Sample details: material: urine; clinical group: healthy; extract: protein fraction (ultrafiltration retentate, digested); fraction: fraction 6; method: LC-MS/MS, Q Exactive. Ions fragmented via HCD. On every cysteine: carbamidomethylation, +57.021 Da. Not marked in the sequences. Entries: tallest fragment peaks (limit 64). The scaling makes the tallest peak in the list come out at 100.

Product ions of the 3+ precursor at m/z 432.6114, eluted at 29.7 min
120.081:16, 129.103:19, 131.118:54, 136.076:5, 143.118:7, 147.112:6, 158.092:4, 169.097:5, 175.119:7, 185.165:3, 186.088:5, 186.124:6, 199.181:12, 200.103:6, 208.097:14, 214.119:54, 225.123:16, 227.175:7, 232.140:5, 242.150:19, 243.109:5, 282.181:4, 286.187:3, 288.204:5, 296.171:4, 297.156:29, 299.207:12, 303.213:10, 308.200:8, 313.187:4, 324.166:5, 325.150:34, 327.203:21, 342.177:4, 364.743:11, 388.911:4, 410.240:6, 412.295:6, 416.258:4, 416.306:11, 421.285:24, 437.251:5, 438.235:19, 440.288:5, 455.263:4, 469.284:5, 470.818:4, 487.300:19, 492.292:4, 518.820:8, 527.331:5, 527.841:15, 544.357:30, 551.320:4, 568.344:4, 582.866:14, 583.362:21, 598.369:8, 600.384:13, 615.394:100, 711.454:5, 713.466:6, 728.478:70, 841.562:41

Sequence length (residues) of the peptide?
It contains 12 residues.

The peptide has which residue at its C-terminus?
Lysine [K].

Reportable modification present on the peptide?
No, nothing to report.

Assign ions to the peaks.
[(147.112, "y1 +K"), (303.213, "y2 +R"), (544.357, "y4 +QI"), (615.394, "y5 +A"), (308.200, "y5(2+)"), (728.478, "y6 +L"), (364.743, "y6(2+)"), (841.562, "y7 +L"), (421.285, "y7(2+)"), (470.818, "y8(2+) +V"), (527.841, "y10(2+) +GG"), (242.150, "b2 +LQ"), (455.263, "b5 +GGV"), (568.344, "b6 +L"), (129.103, "y1-18"), (286.187, "y2-17"), (527.331, "y4-17"), (598.369, "y5-17"), (711.454, "y6-17"), (583.362, "y11-17(2+)"), (225.123, "b2-17"), (437.251, "b5-18"), (438.235, "b5-17"), (551.320, "b6-17"), (158.092, "internal-QG-28"), (186.088, "internal-QG"), (199.181, "internal-LL-28"), (200.103, "internal-AQ"), (214.119, "internal-GGV"), (227.175, "internal-LL"), (243.109, "internal-QGG"), (313.187, "internal-LAQ"), (327.203, "internal-GGVL"), (342.177, "internal-QGGV")]

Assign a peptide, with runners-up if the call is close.
1. LQGGVLLAQIRK - secure

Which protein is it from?
Lysosomal acid phosphatase (ACP2, P11117), residues 255 to 266.

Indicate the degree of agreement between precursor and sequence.
We calculate m/z 432.6101, so the error is +3.0 ppm.

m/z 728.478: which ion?
Identity of m/z 728.478: y6 - the last 6 residues (LAQIRK), charge 1+.

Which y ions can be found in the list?
y1, y2, y4, y5, y6, y7, y8 and y10.